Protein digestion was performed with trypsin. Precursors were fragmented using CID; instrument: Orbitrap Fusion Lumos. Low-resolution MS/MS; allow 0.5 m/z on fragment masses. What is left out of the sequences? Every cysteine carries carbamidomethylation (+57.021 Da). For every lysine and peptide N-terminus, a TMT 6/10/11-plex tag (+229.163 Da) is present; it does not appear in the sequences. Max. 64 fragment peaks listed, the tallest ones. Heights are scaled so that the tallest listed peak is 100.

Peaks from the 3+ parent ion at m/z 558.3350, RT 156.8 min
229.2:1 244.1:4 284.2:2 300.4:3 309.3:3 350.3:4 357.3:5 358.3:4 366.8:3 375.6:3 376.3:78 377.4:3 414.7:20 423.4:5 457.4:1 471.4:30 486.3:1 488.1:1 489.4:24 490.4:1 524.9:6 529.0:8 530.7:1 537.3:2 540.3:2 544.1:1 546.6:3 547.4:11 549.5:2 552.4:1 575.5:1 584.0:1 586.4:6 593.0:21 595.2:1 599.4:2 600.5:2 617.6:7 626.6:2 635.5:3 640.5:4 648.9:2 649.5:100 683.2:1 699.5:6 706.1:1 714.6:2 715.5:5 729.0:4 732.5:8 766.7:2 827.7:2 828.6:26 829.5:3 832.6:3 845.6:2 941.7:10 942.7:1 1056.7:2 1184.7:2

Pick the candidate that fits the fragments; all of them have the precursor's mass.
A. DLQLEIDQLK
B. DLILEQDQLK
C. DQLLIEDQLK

Answer A: DLQLEIDQLK.

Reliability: 0.99
Identified fragments: {"y3^2+": 309.3, "y4^2+": 366.8, "y1": 376.3, "y1 isotope": 377.4, "y5^2+": 423.4, "b6^2+ or y2-H2O": 471.4, "y2": 489.4, "y2 isotope": 490.4, "b7^2+": 529.0, "b3": 586.4, "b8^2+": 593.0, "y3": 617.6, "b9-H2O^2+": 640.5, "b9^2+": 649.5, "b4": 699.5, "y4-NH3": 715.5, "y4": 732.5, "b5": 828.6, "b5 isotope": 829.5, "y5": 845.6, "b6": 941.7, "b6 isotope": 942.7, "b7": 1056.7, "b8": 1184.7}